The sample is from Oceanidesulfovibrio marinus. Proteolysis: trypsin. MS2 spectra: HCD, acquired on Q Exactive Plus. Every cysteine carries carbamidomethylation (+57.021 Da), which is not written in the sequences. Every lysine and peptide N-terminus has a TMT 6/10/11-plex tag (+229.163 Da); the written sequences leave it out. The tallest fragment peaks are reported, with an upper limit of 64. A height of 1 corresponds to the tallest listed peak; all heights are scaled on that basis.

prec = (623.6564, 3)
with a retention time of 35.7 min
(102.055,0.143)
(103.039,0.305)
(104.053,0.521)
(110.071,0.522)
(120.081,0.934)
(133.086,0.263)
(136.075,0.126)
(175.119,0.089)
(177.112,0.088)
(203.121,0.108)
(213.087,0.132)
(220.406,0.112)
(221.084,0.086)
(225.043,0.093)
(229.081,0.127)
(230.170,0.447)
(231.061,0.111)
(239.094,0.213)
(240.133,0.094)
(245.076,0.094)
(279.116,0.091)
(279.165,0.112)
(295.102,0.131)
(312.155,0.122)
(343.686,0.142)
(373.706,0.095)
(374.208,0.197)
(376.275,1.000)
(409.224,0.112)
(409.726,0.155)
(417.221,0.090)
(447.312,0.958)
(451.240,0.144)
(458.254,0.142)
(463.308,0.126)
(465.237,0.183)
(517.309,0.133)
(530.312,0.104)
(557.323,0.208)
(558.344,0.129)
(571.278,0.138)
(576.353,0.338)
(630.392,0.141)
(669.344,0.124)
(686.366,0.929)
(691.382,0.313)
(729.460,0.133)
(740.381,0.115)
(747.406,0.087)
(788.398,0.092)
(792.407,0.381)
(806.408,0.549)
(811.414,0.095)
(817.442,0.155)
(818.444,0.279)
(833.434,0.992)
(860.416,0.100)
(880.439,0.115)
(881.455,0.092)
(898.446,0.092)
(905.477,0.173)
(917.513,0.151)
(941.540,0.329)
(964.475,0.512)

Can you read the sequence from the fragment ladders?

The precursor, m/z 623.6564 with charge state 3+, has neutral mass 1867.947 Da.

y-ion series, C-terminus onward, starting at 19.018 (water plus a proton):
y1 376.275: +357.257 = K(+229.16)
y2 447.312: +71.037 = A
y3 576.353: +129.041 = E
y4 691.382: +115.029 = D
y5 806.408: +115.026 = D
y6 905.477: +99.069 = V
Step from the last y ion to MH+: 963.48 = a gap, not read here

Starting from a proton (1.007), the b series reads from the N-terminus:
b2 458.254: +457.247 = possibly M + P, or N + N, after taking off the terminal +229.16
b3 557.323: +99.069 = V
b4 686.366: +129.043 = E
b5 833.434: +147.068 = F
b6 964.475: +131.041 = M

Sequence with mass gaps: [457.247]VEFMVDDEAK.

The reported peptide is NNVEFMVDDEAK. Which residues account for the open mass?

(+229.16)-NN weighs 457.249, for the gap of 457.247.
Its calculated mass is 1867.939 Da, and the precursor gives 1867.947.

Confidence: 99%
Peaks accounted for: 376.275 is y1, 833.434 is b5, 447.312 is y2, 120.081 is imm F, 686.366 is b4, 806.408 is y5, 104.053 is imm M, 964.475 is b6, 230.170 is cleaved tag, 576.353 is y3, 691.382 is y4, 557.323 is b3, 905.477 is y6, 102.055 is imm E, 458.254 is b2, 558.344 is y3-18, 669.344 is b4-17, 231.061 is DD internal, 245.076 is DE internal, 788.398 is y5-18, 279.116 is FM internal